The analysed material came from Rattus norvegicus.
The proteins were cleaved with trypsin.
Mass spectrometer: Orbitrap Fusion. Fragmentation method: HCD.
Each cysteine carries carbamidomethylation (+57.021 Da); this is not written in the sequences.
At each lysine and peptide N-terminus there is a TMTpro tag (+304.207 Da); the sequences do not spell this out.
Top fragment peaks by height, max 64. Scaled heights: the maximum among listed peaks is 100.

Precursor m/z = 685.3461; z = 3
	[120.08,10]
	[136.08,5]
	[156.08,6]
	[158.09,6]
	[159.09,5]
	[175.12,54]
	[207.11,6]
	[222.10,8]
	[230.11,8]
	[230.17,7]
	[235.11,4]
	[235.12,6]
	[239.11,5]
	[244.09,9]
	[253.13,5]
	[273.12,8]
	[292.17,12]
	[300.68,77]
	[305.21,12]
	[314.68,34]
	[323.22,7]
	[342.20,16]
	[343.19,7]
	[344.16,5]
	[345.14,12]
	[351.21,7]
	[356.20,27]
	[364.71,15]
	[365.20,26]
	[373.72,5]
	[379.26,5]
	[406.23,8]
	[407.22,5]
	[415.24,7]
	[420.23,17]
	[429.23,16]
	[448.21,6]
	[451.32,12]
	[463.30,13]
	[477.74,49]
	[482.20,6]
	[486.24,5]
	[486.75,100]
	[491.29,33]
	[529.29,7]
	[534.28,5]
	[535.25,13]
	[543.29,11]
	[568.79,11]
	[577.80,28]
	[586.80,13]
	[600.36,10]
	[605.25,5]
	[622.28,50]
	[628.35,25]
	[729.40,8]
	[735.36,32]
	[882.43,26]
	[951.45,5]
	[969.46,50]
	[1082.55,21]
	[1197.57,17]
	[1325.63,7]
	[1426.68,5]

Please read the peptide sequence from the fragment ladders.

The precursor's neutral mass is 2053.016 Da, given m/z 685.3461 and charge 3+.

y ladder, starting at 19.018 for water plus a proton, read from the C-terminus:
y1 175.12: +156.10 = R
y? 448.21: +273.09 = residues not identified by this step
y? 535.25: +87.04 = S
y? 622.28: +87.03 = S
y? 735.36: +113.08 = L/I
y? 882.43: +147.07 = F
y? 969.46: +87.03 = S
y? 1082.55: +113.09 = L/I
y? 1197.57: +115.02 = D
y? 1325.63: +128.06 = Q
y? 1426.68: +101.05 = T
From the last y ion up to MH+: 627.34 = a mass that would fit H + W, after taking off the terminal +304.21

Take a proton (1.007) as the start and read the b series from the N-terminus:
b1 491.29: +490.28 = W with the terminal +304.21
b2 628.35: +137.06 = H
b3 729.40: +101.05 = T

The steps fix WHTQDLSFLSS[273.09 Da]R, where a mass stands for residues that they leave open. Each L may be isoleucine.

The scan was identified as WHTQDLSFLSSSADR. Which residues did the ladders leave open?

The gap of 273.09 is SAD, calculated 273.096.
The peptide's calculated mass is 2053.019 Da.

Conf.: 99%
Fragment matches: imm(F) at 120.08; y1-17 at 158.09; imm(W) at 159.09; y1 at 175.12; internal-SF-28 at 207.11; internal-TQ at 230.11; internal-SF at 235.11; internal-HT at 239.11; internal-QD at 244.09; y2-17 at 273.12; tag ion at 305.21; b2^2 at 314.68; y3-17 at 344.16; internal-TQD at 345.14; b3-18^2 at 356.20; b3^2 at 365.20; b4-18^2 at 420.23; b4^2 at 429.23; y4 at 448.21; a1 at 463.30; b5-18^2 at 477.74; internal-HTQD at 482.20; b5^2 at 486.75; b1 at 491.29; b6-18^2 at 534.28; y5 at 535.25; b6^2 at 543.29; b7-18^2 at 577.80; b7^2 at 586.80; a2 at 600.36; y6-17 at 605.25; y6 at 622.28; b2 at 628.35; b3 at 729.40; y7 at 735.36; y8 at 882.43; y9-18 at 951.45; y9 at 969.46; y10 at 1082.55; y11 at 1197.57; y12 at 1325.63; y13 at 1426.68